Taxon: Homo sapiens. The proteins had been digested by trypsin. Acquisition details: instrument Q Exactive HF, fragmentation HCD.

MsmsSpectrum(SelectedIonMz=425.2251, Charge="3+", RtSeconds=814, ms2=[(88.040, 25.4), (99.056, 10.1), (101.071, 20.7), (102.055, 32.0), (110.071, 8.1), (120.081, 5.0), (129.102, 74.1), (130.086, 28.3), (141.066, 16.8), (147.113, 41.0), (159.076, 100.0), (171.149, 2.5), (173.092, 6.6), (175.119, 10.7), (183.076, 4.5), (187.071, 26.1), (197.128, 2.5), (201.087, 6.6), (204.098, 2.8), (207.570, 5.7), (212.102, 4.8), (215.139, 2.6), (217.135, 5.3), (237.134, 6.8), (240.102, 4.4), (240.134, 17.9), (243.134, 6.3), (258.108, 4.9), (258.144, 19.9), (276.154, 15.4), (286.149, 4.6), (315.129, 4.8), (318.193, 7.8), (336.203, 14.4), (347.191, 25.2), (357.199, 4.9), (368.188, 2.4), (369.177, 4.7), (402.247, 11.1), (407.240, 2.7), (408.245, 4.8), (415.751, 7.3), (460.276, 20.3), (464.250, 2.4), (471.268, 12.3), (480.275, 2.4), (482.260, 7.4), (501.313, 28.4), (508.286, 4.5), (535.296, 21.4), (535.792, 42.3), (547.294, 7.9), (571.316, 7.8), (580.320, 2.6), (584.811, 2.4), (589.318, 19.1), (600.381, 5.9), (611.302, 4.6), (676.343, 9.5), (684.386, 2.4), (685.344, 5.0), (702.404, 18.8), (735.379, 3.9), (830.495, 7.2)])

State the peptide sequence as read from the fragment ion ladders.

Charge 3+ and m/z 425.2251 put the neutral mass of the precursor at 1272.653 Da.

y-ion ladder, read starting at the C-terminus, from H2O plus a proton (19.018):
y1 147.113: +128.095 = K
y2 276.154: +129.041 = E
y3 347.191: +71.037 = A
y4 460.276: +113.085 = L/I
y5 589.318: +129.042 = E
y6 702.404: +113.086 = L/I
y7 830.495: +128.091 = K
From the final y ion to the whole peptide (MH+): 443.17 = a stretch of undetermined residues

For the b series, read from the N-terminus and start from a proton (1.007):
b? 187.071: +186.064 = a gap that fits W, or A + D, or E + G (order open)
b? 315.129: +128.058 = Q
b? 685.344: +370.215 = a stretch of undetermined residues

b 315.129 plus y 830.495 differs from the neutral mass plus two protons by 129.04 = E

Together the steps give {186.064}QEKLELAEK, with each open stretch written as its mass. I and L are not distinguished.

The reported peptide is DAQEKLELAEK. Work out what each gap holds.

186.064: DA, 186.064 by calculation
Peptide mass: 1272.656 Da (calculated).

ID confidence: 99%
Explained peaks: 147.113 y1; 276.154 y2; 347.191 y3; 460.276 y4; 589.318 y5; 702.404 y6; 830.495 y7; 415.751 y7^2; 480.275 y8^2; 187.071 b2; 315.129 b3; 685.344 b6; 129.102 y1-18; 130.086 y1-17; 258.144 y2-18; 684.386 y6-18; 407.240 y7-17^2; 471.268 y8-18^2; 535.296 y9-18^2; 535.792 y9-17^2; 88.040 a1; 159.076 a2; 173.092 internal AE-28; 183.076 internal AE-18; 201.087 internal AE; 215.139 internal LE-28; 243.134 internal LE; 258.108 internal QE; 101.071 imm(Q); 102.055 imm(E)